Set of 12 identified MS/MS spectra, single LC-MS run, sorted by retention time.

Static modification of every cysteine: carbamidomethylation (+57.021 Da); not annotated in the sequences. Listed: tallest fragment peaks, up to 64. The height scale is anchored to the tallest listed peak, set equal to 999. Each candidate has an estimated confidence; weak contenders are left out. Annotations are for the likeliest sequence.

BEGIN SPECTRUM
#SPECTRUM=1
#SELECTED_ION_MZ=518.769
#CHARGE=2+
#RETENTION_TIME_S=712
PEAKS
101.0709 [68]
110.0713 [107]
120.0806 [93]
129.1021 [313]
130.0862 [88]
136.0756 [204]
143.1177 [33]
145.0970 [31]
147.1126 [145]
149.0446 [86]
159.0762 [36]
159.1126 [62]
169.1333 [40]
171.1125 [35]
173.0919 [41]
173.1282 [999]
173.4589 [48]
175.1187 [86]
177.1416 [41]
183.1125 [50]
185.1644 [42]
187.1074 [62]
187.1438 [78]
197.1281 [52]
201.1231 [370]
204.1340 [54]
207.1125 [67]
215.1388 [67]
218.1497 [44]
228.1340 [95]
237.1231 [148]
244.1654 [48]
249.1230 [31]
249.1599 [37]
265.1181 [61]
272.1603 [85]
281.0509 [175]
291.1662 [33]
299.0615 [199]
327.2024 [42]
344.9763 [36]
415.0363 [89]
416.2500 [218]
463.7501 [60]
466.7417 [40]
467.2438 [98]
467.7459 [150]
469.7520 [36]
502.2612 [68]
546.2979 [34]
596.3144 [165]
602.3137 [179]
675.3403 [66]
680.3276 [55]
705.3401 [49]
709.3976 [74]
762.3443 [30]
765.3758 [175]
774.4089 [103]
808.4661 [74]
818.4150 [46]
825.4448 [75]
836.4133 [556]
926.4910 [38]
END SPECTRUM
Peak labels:
- 147.1126: y1
- 218.1497: y2
- 416.2500: y4
- 602.3137: y6
- 765.3758: y7
- 836.4133: y8
- 201.1231: b2
- 272.1603: b3
- 129.1021: y1-H2O
- 130.0862: y1-NH3
- 183.1125: b2-H2O
- 173.1282: a2
- 244.1654: a3
- 143.1177: int(VA-CO)
- 145.0970: int(TA-CO)
- 171.1125: int(VA)
- 173.0919: int(TA)
- 136.0756: Y immonium
Top candidate: TVAYGEPTAK
ID confidence: very strong

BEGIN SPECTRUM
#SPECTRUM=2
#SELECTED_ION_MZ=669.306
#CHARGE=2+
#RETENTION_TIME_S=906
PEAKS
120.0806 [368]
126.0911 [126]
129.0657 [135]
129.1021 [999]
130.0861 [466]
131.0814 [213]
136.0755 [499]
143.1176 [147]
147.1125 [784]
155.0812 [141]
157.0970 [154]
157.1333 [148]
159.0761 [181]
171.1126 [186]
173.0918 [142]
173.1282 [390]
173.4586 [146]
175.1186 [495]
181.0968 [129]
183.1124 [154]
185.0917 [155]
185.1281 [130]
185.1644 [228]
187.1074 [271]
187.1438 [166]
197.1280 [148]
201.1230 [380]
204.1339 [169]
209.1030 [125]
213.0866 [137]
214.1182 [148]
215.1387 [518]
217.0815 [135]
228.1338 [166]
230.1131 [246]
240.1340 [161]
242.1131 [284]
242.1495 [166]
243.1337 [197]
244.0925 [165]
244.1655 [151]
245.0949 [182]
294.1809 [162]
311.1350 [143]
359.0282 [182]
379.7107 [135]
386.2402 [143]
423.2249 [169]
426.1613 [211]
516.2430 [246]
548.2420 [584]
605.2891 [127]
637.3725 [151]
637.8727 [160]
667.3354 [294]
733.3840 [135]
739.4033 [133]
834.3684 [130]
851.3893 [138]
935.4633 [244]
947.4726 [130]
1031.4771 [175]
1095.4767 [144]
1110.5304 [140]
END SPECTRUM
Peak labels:
- 147.1125: y1
- 423.2249: y3
- 851.3893: y7
- 1095.4767: y9
- 548.2420: y9(2+)
- 243.1337: b2
- 129.1021: y1-H2O
- 130.0861: y1-NH3
- 834.3684: y7-NH3
- 1031.4771: y9-CH4SO
- 516.2430: y9-CH4SO(2+)
- 215.1387: a2
- 120.0806: F immonium
Top candidate: LEPM[+15.9949]QQGDFEK
ID confidence: strong

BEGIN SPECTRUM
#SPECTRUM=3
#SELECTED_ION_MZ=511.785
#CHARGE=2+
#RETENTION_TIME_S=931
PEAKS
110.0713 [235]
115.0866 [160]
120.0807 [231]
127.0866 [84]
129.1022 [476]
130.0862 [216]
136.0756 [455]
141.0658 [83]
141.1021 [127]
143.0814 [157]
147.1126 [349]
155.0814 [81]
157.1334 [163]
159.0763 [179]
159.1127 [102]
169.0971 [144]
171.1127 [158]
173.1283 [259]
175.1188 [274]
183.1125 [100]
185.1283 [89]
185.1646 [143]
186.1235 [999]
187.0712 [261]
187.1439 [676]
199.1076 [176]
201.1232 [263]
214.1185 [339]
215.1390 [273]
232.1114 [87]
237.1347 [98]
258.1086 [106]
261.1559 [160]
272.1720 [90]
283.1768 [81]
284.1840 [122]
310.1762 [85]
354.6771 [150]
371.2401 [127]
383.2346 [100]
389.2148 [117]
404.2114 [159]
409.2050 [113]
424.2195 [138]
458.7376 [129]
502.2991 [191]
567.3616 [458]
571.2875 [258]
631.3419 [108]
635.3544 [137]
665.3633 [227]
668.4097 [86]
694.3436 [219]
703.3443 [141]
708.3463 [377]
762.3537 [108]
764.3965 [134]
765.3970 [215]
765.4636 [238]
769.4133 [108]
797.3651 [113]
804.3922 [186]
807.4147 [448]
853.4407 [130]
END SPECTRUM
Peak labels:
- 175.1188: y1
- 371.2401: y3
- 567.3616: y5
- 284.1840: y5(2+)
- 668.4097: y6
- 765.4636: y7
- 383.2346: y7(2+)
- 187.0712: b2
- 258.1086: b3
- 159.0763: a2
Top candidate: GEAPTPVPVR
ID confidence: very strong

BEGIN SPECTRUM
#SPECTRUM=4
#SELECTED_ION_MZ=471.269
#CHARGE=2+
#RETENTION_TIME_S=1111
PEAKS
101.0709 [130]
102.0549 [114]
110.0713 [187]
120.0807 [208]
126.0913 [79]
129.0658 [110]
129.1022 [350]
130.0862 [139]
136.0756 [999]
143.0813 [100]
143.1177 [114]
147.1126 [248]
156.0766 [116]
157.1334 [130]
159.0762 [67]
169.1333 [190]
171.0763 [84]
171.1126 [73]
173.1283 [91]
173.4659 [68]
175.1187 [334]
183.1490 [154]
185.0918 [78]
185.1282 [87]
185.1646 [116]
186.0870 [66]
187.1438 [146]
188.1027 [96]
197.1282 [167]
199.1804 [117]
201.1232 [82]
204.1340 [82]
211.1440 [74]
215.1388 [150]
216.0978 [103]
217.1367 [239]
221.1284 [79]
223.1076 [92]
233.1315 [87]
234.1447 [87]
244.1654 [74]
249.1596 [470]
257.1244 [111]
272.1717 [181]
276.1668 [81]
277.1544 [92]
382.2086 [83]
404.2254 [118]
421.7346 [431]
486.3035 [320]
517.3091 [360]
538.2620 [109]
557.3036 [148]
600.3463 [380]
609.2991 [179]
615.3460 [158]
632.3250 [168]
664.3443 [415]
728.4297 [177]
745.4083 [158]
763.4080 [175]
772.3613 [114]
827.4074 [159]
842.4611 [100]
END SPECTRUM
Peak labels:
- 147.1126: y1
- 204.1340: y2
- 632.3250: y6
- 745.4083: y7
- 842.4611: y8
- 421.7346: y8(2+)
- 197.1282: b2
- 129.1022: y1-H2O
- 130.0862: y1-NH3
- 169.1333: a2
- 102.0549: E immonium
Top candidate: VPLEEVAGK
ID confidence: very strong

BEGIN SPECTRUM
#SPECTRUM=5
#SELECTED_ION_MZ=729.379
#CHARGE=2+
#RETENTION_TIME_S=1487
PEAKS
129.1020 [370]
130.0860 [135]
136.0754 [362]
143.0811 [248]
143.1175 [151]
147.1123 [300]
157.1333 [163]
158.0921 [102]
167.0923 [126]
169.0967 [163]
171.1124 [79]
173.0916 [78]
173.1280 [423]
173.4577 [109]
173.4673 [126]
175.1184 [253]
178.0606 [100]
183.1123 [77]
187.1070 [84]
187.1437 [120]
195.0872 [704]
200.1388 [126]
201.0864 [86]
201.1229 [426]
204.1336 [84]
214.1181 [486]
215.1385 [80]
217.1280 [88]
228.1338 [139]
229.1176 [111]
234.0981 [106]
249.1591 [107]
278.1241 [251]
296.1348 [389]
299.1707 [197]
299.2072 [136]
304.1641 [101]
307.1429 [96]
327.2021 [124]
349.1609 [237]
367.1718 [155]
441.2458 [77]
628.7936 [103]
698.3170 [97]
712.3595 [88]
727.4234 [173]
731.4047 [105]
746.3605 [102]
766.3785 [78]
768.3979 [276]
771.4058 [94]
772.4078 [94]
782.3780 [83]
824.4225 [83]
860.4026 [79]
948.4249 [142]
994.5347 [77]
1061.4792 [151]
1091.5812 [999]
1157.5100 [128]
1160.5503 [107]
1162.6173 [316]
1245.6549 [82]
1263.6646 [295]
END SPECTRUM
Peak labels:
- 175.1184: y1
- 824.4225: y7
- 994.5347: y9
- 1091.5812: y10
- 1162.6173: y11
- 1263.6646: y12
- 195.0872: b2
- 296.1348: b3
- 367.1718: b4
- 158.0921: y1-NH3
- 1245.6549: y12-H2O
- 278.1241: b3-H2O
- 349.1609: b4-H2O
- 167.0923: a2
- 299.1707: int(LAN)
- 136.0754: Y immonium
Top candidate: GHTAPGLYSTLANR
ID confidence: strong

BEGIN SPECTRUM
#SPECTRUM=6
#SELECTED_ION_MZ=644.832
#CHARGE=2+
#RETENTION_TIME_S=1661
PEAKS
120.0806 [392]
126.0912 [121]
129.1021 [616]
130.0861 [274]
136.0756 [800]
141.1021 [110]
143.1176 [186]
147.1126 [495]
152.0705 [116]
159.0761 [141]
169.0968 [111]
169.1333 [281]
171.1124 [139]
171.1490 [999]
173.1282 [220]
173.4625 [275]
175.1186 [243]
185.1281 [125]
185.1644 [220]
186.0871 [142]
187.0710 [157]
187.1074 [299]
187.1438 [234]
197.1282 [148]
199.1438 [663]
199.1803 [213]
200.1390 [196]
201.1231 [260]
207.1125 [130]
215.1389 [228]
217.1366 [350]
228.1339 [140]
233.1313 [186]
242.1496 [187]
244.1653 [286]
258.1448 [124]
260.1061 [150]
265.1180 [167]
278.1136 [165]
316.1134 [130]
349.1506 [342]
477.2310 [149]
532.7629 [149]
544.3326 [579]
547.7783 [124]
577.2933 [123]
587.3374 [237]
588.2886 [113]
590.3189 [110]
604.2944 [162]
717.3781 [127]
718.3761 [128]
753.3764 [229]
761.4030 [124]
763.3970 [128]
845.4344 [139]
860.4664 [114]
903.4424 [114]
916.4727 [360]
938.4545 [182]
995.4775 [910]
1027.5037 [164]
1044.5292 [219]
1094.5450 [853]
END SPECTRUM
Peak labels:
- 147.1126: y1
- 604.2944: y6
- 717.3781: y7
- 845.4344: y8
- 916.4727: y9
- 1044.5292: y10
- 588.2886: y11(2+)
- 129.1021: y1-H2O
- 130.0861: y1-NH3
- 1027.5037: y10-NH3
- 217.1366: a2
Top candidate: IMQAQLDADGVK
ID confidence: strong

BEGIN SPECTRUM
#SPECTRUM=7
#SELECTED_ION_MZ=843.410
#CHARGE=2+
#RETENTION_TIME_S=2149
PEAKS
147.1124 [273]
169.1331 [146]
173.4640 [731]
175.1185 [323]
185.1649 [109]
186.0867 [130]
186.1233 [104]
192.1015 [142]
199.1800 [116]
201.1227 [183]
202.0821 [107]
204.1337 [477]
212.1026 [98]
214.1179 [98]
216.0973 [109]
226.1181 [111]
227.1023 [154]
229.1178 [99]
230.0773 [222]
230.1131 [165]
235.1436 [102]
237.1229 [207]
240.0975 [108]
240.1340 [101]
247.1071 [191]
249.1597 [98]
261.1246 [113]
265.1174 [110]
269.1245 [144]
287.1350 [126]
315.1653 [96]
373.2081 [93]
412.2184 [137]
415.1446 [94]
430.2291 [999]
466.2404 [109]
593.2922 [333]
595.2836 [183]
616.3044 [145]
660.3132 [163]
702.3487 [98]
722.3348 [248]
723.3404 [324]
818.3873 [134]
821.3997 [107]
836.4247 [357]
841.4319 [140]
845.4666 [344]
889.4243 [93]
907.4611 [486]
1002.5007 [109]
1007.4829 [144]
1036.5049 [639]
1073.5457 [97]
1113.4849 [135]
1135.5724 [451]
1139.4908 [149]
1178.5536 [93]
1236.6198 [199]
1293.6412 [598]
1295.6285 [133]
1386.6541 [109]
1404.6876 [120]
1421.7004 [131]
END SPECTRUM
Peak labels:
- 175.1185: y1
- 466.2404: y3
- 595.2836: y4
- 723.3404: y5
- 836.4247: y6
- 907.4611: y7
- 1036.5049: y8
- 1135.5724: y9
- 1236.6198: y10
- 1293.6412: y11
- 1421.7004: y12
- 265.1174: b2
- 702.3487: y12-H2O(2+)
- 247.1071: b2-H2O
- 237.1229: a2
- 269.1245: int(TQG-H2O)
- 287.1350: int(TQG)
Top candidate: YTQGTVEALQEQYR
ID confidence: very strong

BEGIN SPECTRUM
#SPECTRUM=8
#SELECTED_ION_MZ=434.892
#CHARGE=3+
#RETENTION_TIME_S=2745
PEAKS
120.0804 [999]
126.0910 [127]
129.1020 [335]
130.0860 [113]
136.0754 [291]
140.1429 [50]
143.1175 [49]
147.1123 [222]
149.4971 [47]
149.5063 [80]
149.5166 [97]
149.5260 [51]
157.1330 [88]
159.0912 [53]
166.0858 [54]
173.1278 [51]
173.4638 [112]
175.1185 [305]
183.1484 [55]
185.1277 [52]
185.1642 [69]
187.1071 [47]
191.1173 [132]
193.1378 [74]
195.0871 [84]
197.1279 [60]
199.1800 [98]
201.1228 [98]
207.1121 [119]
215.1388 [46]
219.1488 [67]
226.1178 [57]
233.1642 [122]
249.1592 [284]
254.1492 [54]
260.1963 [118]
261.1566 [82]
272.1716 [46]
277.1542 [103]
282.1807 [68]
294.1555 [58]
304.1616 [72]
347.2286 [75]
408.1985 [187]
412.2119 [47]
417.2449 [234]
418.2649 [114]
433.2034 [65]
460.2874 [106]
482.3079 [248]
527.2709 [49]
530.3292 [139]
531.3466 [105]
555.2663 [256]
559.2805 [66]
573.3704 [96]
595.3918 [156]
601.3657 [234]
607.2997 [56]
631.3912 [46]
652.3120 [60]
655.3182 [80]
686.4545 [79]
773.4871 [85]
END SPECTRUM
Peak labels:
- 175.1185: y1
- 304.1616: y2
- 417.2449: y3
- 530.3292: y4
- 601.3657: y5
- 195.0871: b2
- 294.1555: b3
- 408.1985: b4
- 555.2663: b5
- 527.2709: a5
- 120.0804: F immonium
Top candidate: HGVNFM[+15.9949]ALLER
ID confidence: very strong

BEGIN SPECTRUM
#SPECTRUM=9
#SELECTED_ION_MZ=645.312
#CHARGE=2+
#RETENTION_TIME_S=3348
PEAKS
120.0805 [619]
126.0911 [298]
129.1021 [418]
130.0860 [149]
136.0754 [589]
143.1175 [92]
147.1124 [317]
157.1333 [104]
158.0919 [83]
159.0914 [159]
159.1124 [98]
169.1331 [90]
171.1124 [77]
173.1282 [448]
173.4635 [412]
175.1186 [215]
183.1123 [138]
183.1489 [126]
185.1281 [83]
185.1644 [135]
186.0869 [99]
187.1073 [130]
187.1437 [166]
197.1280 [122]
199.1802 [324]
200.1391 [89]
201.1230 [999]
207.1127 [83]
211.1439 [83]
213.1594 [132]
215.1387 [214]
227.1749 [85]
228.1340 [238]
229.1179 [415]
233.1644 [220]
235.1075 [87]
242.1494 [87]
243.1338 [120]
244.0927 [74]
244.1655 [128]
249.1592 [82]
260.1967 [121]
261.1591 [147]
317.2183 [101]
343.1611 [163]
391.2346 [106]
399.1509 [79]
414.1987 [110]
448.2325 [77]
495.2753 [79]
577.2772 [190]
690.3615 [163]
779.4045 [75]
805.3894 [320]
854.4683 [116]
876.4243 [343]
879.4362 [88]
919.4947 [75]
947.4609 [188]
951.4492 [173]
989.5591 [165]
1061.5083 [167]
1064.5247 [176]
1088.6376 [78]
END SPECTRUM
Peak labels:
- 175.1186: y1
- 448.2325: y4
- 577.2772: y5
- 690.3615: y6
- 805.3894: y7
- 876.4243: y8
- 947.4609: y9
- 1061.5083: y10
- 229.1179: b2
- 343.1611: b3
- 414.1987: b4
- 158.0919: y1-NH3
- 201.1230: a2
Top candidate: DLNAADIEAAMR
ID confidence: very strong

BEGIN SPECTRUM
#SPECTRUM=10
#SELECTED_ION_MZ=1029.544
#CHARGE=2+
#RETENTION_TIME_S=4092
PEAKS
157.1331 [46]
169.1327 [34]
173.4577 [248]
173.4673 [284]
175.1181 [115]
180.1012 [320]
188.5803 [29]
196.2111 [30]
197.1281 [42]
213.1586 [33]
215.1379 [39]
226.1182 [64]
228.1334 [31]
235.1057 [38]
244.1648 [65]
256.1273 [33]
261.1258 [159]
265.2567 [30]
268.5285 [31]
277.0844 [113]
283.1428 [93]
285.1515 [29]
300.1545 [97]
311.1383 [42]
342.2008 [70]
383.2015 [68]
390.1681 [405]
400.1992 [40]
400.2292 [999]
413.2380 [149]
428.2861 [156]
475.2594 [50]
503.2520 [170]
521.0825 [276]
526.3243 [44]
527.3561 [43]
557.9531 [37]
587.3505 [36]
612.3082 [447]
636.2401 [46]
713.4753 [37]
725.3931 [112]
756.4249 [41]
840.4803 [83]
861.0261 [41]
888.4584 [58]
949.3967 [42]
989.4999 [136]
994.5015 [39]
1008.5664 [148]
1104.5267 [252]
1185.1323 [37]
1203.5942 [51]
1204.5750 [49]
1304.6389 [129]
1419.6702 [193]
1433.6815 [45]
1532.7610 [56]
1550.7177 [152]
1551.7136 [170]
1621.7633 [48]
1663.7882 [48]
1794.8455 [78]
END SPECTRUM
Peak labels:
- 428.2861: y4
- 527.3561: y5
- 840.4803: y8
- 1008.5664: y10
- 1433.6815: y13
- 1532.7610: y14
- 342.2008: b3
- 413.2380: b4
- 526.3243: b5
Top candidate: LLDAIVDYM[+15.9949]PAPTDVPAIK
ID confidence: strong

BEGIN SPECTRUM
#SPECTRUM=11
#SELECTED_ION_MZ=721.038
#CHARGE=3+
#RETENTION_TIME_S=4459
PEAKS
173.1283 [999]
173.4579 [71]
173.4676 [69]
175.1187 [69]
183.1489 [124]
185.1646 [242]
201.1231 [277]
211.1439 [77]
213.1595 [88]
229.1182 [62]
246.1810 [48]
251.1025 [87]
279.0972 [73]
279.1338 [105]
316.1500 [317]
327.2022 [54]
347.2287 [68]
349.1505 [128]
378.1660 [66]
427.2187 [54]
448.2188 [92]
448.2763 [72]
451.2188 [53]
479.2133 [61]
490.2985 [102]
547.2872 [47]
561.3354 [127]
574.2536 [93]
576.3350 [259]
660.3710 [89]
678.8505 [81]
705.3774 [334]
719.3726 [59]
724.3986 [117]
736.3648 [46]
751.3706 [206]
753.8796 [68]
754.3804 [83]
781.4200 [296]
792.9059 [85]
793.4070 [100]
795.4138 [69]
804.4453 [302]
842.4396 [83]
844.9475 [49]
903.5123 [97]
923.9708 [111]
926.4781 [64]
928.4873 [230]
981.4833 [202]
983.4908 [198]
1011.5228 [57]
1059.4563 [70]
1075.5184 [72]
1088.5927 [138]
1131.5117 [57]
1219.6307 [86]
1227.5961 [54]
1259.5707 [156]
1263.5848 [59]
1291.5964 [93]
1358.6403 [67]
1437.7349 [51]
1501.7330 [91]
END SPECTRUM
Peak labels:
- 175.1187: y1
- 490.2985: y4
- 561.3354: y5
- 724.3986: y6
- 781.4200: y7
- 928.4873: y8
- 1075.5184: y9
- 1291.5964: y11
- 1501.7330: y13
- 751.3706: y13(2+)
- 213.1595: b2
- 327.2022: b3
- 660.3710: b6
- 1011.5228: y9-CH4SO
- 1227.5961: y11-CH4SO
- 1437.7349: y13-CH4SO
- 719.3726: y13-CH4SO(2+)
- 185.1646: a2
- 349.1505: int(NSF)
- 427.2187: int(PLSE)
- 448.2188: int(NSFV)
- 574.2536: int(PLSEM[+15.9949])
Top candidate: VINSFVPLSEM[+15.9949]FGYATTLR
ID confidence: very strong

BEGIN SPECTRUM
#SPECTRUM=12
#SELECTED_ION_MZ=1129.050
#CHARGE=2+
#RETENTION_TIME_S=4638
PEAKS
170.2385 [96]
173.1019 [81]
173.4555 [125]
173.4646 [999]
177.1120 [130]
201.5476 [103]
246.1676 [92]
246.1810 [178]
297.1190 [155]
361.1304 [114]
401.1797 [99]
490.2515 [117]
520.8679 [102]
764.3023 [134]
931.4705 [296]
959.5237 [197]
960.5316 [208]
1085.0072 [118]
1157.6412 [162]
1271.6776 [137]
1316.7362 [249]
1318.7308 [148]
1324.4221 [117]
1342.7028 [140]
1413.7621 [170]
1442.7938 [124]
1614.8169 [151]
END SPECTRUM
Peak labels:
- 246.1810: y2
- 490.2515: y4
- 931.4705: y8
- 1157.6412: y10
- 1271.6776: y11
- 1342.7028: y12
- 1413.7621: y13
- 1614.8169: y15
- 297.1190: b3-H2O
- 401.1797: int(QANS)
Top candidate: ENAEQANSAANLIEQAIEDVK
ID confidence: strong

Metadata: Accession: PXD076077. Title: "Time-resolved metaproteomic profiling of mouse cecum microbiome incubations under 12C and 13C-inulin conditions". Mouse cecal microbial communities were incubated anaerobically in diluted medium with inulin, either unlabeled or uniformly 13C-labeled, to trace substrate assimilation into proteins by proteomic stable isotope probing. Samples were taken over a 24-hour time course (0–24 h) with biological replicates and analysed by label-free metaproteomics. Cecal microbial cells incubated anaerobically at 37 °C in 10-fold diluted Gifu medium with 4 g/l inulin or U-13C-inulin; proteins trypsin-digested; label-free DDA LC-MS/MS on Orbitrap Fusion. The digesting enzyme was trypsin. MS/MS on Orbitrap Fusion, fragmentation by HCD.